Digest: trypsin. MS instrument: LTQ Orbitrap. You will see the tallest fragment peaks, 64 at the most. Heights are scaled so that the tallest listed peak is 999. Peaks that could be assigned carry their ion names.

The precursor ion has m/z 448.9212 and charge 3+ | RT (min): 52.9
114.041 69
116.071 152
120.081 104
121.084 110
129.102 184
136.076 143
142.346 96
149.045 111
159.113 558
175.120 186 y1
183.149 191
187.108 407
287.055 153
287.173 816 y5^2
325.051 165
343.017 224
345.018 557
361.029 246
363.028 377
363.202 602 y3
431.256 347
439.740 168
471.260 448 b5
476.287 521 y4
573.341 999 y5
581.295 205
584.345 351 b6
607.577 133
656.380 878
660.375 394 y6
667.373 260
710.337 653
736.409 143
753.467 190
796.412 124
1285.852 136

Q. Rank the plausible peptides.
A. KPSASITSPLSTR, probability 0.99